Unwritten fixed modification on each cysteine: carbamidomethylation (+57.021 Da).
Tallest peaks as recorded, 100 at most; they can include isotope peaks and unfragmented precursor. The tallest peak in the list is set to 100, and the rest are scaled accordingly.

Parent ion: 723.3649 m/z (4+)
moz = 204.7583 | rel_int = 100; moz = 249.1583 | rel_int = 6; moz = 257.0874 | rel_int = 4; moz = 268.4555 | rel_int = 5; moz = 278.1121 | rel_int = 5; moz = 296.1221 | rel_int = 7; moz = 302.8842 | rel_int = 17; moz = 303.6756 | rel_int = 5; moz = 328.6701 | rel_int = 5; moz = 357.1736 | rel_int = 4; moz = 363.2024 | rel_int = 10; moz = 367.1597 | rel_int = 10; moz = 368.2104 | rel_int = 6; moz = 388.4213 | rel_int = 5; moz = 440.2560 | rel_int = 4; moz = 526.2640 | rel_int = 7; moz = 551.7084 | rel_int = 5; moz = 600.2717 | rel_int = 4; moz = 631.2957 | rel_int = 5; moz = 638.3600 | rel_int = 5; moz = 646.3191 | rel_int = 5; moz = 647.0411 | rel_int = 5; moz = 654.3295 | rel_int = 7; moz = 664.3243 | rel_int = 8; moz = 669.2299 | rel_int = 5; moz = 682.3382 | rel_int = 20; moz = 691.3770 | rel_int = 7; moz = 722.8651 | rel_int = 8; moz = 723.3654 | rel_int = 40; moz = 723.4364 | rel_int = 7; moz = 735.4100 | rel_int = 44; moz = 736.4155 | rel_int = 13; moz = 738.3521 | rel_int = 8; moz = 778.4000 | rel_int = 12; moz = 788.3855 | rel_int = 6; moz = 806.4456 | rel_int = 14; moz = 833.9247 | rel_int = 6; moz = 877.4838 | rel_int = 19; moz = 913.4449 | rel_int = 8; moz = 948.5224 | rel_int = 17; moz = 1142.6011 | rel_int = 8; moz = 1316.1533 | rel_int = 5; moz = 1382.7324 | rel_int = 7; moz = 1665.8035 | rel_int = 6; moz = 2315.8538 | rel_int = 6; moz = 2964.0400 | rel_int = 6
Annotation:
296.1221 → b3-H2O
363.2024 → internal PPPA
367.1597 → b4-H2O
368.2104 → y7++
440.2560 → y4
526.2640 → internal PPPAY
638.3600 → y6
664.3243 → b7-H2O
682.3382 → b7
691.3770 → y15++
723.3654 → precursor++++
735.4100 → y7
736.4155 → y7 iso1
778.4000 → y17++
806.4456 → y8
833.9247 → y18-NH3++
877.4838 → y9
948.5224 → y10
1142.6011 → y12
Candidates, best first:
1. EPSAPSIPPPAYQSSPAAGHAAAPPTPAPR (confidence 0.90)
Modified residues: none
Molecular formula: C129H196N36O40
Mass error: -3.6 ppm
Matched intensity: 50%
Cleavages seen: 10 of 29
Taxon: Mus musculus

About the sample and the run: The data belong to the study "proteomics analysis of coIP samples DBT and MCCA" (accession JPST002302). In terms of species, the sample is from Mus musculus. Peptides were produced with trypsin as the protease. Run on Q Exactive, fragmented with HCD.